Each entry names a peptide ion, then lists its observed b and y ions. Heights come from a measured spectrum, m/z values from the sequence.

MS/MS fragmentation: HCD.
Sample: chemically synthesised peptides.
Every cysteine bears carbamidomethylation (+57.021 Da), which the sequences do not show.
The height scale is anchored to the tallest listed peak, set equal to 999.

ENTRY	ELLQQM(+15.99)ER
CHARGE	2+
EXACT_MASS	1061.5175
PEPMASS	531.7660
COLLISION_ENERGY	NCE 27
|| Peak m/z || Relative intensity || assignment ||
|| 175.1190 || 120 || y1 ||
|| 243.1339 || 609 || b2 ||
|| 304.1616 || 160 || y2 ||
|| 354.1607 || 340 || y5 2+ ||
|| 356.2180 || 80 || b3 ||
|| 410.7027 || 669 || y6 2+ ||
|| 451.1969 || 330 || y3 ||
|| 467.2448 || 70 || y7 2+ ||
|| 484.2766 || 30 || b4 ||
|| 579.2555 || 999 || y4 ||
|| 612.3351 || 10 || b5 ||
|| 707.3141 || 909 || y5 ||
|| 820.3982 || 589 || y6 ||
|| 933.4822 || 10 || y7 ||
$$$$

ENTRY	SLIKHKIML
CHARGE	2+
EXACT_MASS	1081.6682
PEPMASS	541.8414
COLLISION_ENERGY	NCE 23
|| Peak m/z || Relative intensity || assignment ||
|| 132.1019 || 108 || y1 ||
|| 201.1234 || 135 || b2 ||
|| 263.1424 || 324 || y2 ||
|| 314.2074 || 54 || b3 ||
|| 376.2264 || 81 || y3 ||
|| 410.7738 || 189 || b7 2+ ||
|| 441.7833 || 270 || y7 2+ ||
|| 476.2940 || 999 || b8 2+ ||
|| 641.3803 || 189 || y5 ||
|| 707.4563 || 162 || b6 ||
|| 769.4753 || 162 || y6 ||
|| 820.5403 || 324 || b7 ||
|| 882.5593 || 162 || y7 ||
$$$$

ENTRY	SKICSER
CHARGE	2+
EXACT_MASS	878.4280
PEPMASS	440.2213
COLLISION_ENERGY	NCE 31
|| Peak m/z || Relative intensity || assignment ||
|| 175.1190 || 310 || y1 ||
|| 216.1343 || 280 || b2 ||
|| 304.1616 || 40 || y2 ||
|| 329.2183 || 100 || b3 ||
|| 332.6578 || 30 || y5 2+ ||
|| 391.1936 || 110 || y3 ||
|| 396.7053 || 170 || y6 2+ ||
|| 551.2242 || 619 || y4 ||
|| 664.3083 || 999 || y5 ||
|| 792.4033 || 90 || y6 ||
$$$$

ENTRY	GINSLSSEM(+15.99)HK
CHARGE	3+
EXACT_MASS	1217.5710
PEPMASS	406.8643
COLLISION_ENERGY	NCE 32
|| Peak m/z || Relative intensity || assignment ||
|| 147.1128 || 100 || y1 ||
|| 171.1128 || 240 || b2 ||
|| 284.1717 || 260 || y2 ||
|| 324.1445 || 60 || y5 2+ ||
|| 367.6605 || 190 || y6 2+ ||
|| 424.2025 || 80 || y7 2+ ||
|| 431.2071 || 140 || y3 ||
|| 467.7186 || 70 || y8 2+ ||
|| 524.7401 || 40 || y9 2+ ||
|| 560.2497 || 90 || y4 ||
|| 647.2817 || 340 || y5 ||
|| 734.3138 || 999 || y6 ||
|| 847.3978 || 220 || y7 ||
|| 934.4299 || 40 || y8 ||
$$$$

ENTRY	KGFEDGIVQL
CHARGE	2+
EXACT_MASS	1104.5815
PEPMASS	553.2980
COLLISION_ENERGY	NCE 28
|| Peak m/z || Relative intensity || assignment ||
|| 132.1019 || 170 || y1 ||
|| 260.1605 || 280 || y2 ||
|| 359.2289 || 50 || y3 ||
|| 374.1872 || 30 || b7 2+ ||
|| 423.7214 || 80 || b8 2+ ||
|| 462.2347 || 30 || b4 ||
|| 487.7507 || 20 || b9 2+ ||
|| 577.2617 || 40 || b5 ||
|| 634.2831 || 110 || b6 ||
|| 747.3672 || 999 || b7 ||
|| 846.4356 || 819 || b8 ||
|| 974.4942 || 220 || b9 ||
$$$$

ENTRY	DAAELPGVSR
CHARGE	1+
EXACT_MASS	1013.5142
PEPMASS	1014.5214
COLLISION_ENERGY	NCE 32
|| Peak m/z || Relative intensity || assignment ||
|| 175.1190 || 300 || y1 ||
|| 187.0713 || 40 || b2 ||
|| 258.1085 || 180 || b3 ||
|| 262.1510 || 70 || y2 ||
|| 387.1510 || 360 || b4 ||
|| 500.2351 || 80 || b5 ||
|| 515.2936 || 280 || y5 ||
|| 628.3777 || 649 || y6 ||
|| 828.4574 || 60 || y8 ||
|| 899.4945 || 999 || y9 ||
$$$$

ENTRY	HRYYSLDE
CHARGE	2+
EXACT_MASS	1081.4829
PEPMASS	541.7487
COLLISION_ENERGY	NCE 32
|| Peak m/z || Relative intensity || assignment ||
|| 148.0604 || 340 || y1 ||
|| 263.0874 || 450 || y2 ||
|| 294.1673 || 170 || b2 ||
|| 310.6506 || 120 || b4 2+ ||
|| 354.1666 || 500 || b5 2+ ||
|| 376.1714 || 30 || y3 ||
|| 410.7086 || 170 || b6 2+ ||
|| 457.2306 || 70 || b3 ||
|| 468.2221 || 999 || b7 2+ ||
|| 620.2939 || 210 || b4 ||
|| 707.3260 || 539 || b5 ||
|| 820.4100 || 340 || b6 ||
|| 935.4370 || 400 || b7 ||
|| 945.4312 || 90 || y7 ||
$$$$

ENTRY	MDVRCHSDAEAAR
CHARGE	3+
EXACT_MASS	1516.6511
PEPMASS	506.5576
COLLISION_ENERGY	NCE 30
|| Peak m/z || Relative intensity || assignment ||
|| 175.1190 || 258 || y1 ||
|| 247.0747 || 193 || b2 ||
|| 259.1401 || 32 || y5 2+ ||
|| 317.1932 || 306 || y3 ||
|| 400.1705 || 467 || b6 2+ ||
|| 428.6990 || 64 || y8 2+ ||
|| 443.6866 || 403 || b7 2+ ||
|| 446.2358 || 387 || y4 ||
|| 501.2000 || 967 || b8 2+ ||
|| 508.7144 || 81 || y9 2+ ||
|| 517.2729 || 918 || y5 ||
|| 536.7186 || 177 || b9 2+ ||
|| 586.7649 || 242 || y10 2+ ||
|| 601.2399 || 129 || b10 2+ ||
|| 632.2998 || 870 || y6 ||
|| 636.2991 || 628 || y11 2+ ||
|| 662.2749 || 113 || b5 ||
|| 672.2770 || 48 || b12 2+ ||
|| 693.8126 || 999 || y12 2+ ||
|| 719.3318 || 886 || y7 ||
|| 799.3338 || 161 || b6 ||
$$$$

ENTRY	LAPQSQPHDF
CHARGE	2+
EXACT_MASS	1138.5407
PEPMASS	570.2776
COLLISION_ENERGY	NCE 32
|| Peak m/z || Relative intensity || assignment ||
|| 166.0863 || 20 || y1 ||
|| 185.1284 || 80 || b2 ||
|| 281.1132 || 50 || y2 ||
|| 418.1721 || 70 || y3 ||
|| 478.2170 || 999 || y8 2+ ||
|| 513.7356 || 40 || y9 2+ ||
|| 515.2249 || 430 || y4 ||
|| 643.2834 || 20 || y5 ||
|| 730.3155 || 260 || y6 ||
|| 858.3741 || 120 || y7 ||
|| 955.4268 || 200 || y8 ||
|| 1026.4640 || 10 || y9 ||
$$$$

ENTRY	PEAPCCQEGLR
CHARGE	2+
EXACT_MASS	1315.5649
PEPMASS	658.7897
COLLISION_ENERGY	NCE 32
|| Peak m/z || Relative intensity || assignment ||
|| 175.1190 || 50 || y1 ||
|| 227.1026 || 769 || b2 ||
|| 298.1397 || 509 || b3 ||
|| 345.2245 || 100 || y3 ||
|| 461.6971 || 60 || y7 2+ ||
|| 474.2671 || 50 || y4 ||
|| 510.2235 || 699 || y8 2+ ||
|| 545.7421 || 260 || y9 2+ ||
|| 602.3256 || 50 || y5 ||
|| 762.3563 || 130 || y6 ||
|| 922.3870 || 160 || y7 ||
|| 1019.4397 || 999 || y8 ||
|| 1090.4768 || 380 || y9 ||
|| 1219.5194 || 120 || y10 ||
$$$$

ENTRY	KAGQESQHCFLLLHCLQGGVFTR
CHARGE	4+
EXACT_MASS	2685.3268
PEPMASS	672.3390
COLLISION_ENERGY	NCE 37
|| Peak m/z || Relative intensity || assignment ||
|| 175.1190 || 545 || y1 ||
|| 200.1394 || 182 || b2 ||
|| 276.1666 || 109 || y2 ||
|| 423.2350 || 182 || y3 ||
|| 433.7094 || 127 || b8 2+ ||
|| 513.7247 || 218 || b9 2+ ||
|| 579.3250 || 182 || y5 ||
|| 587.2589 || 345 || b10 2+ ||
|| 587.7929 || 545 || y10 2+ ||
|| 603.9556 || 73 || b15 3+ ||
|| 636.3464 || 909 || y6 ||
|| 643.8010 || 436 || b11 2+ ||
|| 700.3430 || 472 || b12 2+ ||
|| 729.3526 || 291 || b7 ||
|| 756.8850 || 236 || b13 2+ ||
|| 764.4050 || 999 || y7 ||
|| 853.4179 || 127 || y22 3+ ||
|| 866.4115 || 182 || b8 ||
|| 877.4890 || 799 || y8 ||
|| 910.9686 || 91 || y15 2+ ||
|| 1037.5197 || 890 || y9 ||
|| 1174.5786 || 400 || y10 ||
|| 1287.6626 || 200 || y11 ||
|| 1400.7467 || 109 || y12 ||
|| 1512.7628 || 109 || b13 ||
$$$$

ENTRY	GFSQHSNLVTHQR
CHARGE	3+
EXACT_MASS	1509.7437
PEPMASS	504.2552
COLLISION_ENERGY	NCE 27
|| Peak m/z || Relative intensity || assignment ||
|| 175.1190 || 44 || y1 ||
|| 205.0972 || 155 || b2 ||
|| 220.6219 || 67 || y3 2+ ||
|| 271.1457 || 155 || y4 2+ ||
|| 292.1292 || 22 || b3 ||
|| 303.1775 || 89 || y2 ||
|| 320.6799 || 67 || y5 2+ ||
|| 377.2219 || 22 || y6 2+ ||
|| 379.6645 || 44 || b7 2+ ||
|| 440.2365 || 222 || y3 ||
|| 477.7594 || 111 || y8 2+ ||
|| 485.7407 || 22 || b9 2+ ||
|| 536.2645 || 44 || b10 2+ ||
|| 541.2841 || 999 || y4 ||
|| 546.2889 || 444 || y9 2+ ||
|| 557.2466 || 22 || b5 ||
|| 610.3182 || 67 || y10 2+ ||
|| 640.3525 || 244 || y5 ||
|| 653.8342 || 888 || y11 2+ ||
|| 753.4366 || 44 || y6 ||
|| 758.3217 || 133 || b7 ||
|| 867.4796 || 44 || y7 ||
|| 871.4057 || 355 || b8 ||
|| 954.5115 || 67 || y8 ||
|| 970.4741 || 67 || b9 ||
$$$$